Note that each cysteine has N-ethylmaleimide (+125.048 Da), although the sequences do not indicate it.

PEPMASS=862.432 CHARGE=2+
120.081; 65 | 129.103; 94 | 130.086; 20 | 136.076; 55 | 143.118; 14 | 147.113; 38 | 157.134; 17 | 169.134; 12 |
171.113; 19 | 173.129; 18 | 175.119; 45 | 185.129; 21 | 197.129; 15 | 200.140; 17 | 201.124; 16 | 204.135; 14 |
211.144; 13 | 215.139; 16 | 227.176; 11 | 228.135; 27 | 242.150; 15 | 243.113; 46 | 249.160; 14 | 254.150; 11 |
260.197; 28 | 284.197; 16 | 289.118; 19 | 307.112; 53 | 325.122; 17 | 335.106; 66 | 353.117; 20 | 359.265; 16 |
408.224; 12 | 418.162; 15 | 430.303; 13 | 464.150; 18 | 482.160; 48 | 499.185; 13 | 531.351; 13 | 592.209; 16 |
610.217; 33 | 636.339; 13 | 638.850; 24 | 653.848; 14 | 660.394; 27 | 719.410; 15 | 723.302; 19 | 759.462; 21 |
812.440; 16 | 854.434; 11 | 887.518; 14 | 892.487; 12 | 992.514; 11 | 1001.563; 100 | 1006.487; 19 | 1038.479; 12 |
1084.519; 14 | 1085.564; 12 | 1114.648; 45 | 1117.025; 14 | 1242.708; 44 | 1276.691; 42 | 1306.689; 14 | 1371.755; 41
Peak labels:
147.113: y1 +K
260.197: y2 +L
359.265: y3 +V
430.303: y4 +A
531.351: y5 +T
660.394: y6 +E
759.462: y7 +V
887.518: y8 +Q
1001.563: y9 +N
1114.648: y10 +I
1242.708: y11 +Q
1371.755: y12 +E
353.117: b2 +[Acetyl]-M[Oxidation]Y
482.160: b3 +E
610.217: b4 +Q
723.302: b5 +I
129.103: y1-H2O
130.086: y1-NH3
289.118: b2-CH4SO
335.106: b2-H2O
418.162: b3-CH4SO
464.150: b3-H2O
592.209: b4-H2O
325.122: a2
143.118: int(AV-CO)
171.113: int(AV)
200.140: int(IN-CO)
228.135: int(IN)
242.150: int(QI)
284.197: int(AVL)
136.076: imm. Y
Sequence: [Acetyl]-M[Oxidation]YEQINQVETAVLK 45%
Precursor neutral mass: 1722.849 Da

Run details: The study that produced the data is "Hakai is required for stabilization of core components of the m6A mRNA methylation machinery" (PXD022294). The origin of the sample is Drosophila melanogaster. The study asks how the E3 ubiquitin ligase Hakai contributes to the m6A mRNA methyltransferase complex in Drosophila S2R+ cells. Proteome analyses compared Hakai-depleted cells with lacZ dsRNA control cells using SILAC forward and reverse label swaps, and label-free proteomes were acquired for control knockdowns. Sample conditions: strain: S2R+; material: cells; genotype: control knockdown (lacZ dsRNA). Proteolysis was carried out with trypsin. For these measurements the instrument was Q Exactive Plus and fragmentation was done by HCD.